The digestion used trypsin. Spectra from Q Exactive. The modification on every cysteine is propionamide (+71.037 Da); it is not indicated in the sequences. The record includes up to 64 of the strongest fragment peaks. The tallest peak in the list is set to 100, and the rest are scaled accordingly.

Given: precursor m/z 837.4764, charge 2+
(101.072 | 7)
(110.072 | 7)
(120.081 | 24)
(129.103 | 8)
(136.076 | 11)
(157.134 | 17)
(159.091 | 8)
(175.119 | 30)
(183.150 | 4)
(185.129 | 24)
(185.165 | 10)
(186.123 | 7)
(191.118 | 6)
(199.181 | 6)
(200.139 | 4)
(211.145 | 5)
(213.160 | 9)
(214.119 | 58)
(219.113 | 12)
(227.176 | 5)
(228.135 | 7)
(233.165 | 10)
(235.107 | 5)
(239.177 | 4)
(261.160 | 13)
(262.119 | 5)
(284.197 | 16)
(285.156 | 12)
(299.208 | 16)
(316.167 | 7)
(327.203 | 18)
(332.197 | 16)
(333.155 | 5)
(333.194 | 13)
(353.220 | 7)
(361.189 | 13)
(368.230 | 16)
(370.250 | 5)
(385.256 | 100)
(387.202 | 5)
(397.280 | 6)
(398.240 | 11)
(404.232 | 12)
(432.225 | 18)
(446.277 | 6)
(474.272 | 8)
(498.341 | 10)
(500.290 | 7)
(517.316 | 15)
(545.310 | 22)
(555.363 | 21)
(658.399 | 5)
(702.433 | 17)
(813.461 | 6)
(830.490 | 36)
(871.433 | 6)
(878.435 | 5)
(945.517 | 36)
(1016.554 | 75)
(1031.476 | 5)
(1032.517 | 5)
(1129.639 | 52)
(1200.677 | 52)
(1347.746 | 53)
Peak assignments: 175.12 y1 +R | 385.26 y3 +PI | 498.34 y4 +I | 555.36 y5 +G | 702.43 y6 +F | 830.49 y7 +Q | 945.52 y8 +D | 1016.55 y9 +A | 1129.64 y10 +I | 1200.68 y11 +A | 1347.75 y12 +F | 214.12 b3 +GGV | 327.20 b4 +I | 474.27 b5 +F | 545.31 b6 +A | 658.40 b7 +I | 368.23 y3-NH3 | 813.46 y7-NH3 | 186.12 a3 | 299.21 a4 | 446.28 a5 | 517.32 a6 | 157.13 int. AI-CO | 183.15 int. IP-CO | 185.13 int. AI | 185.17 int. VI-CO | 191.12 int. FA-CO | 211.15 int. IP | 213.16 int. VI | 219.11 int. FA | 233.17 int. IF-CO | 261.16 int. IF | 332.20 int. IFA | 333.16 int. QFG | 101.07 immonium Q | 120.08 immonium F
Shortlist:
#1 GGVIFAIADQFGIPIR [99%]
Molecular formula: C79H124N20O20
Theoretical neutral mass: 1672.9301 Da
Explained intensity: 79%
Bond coverage: 12 of 15
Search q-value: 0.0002
Measured neutral mass: 1672.938 Da
Residues the ladder does not order: G1-V3, P14-I15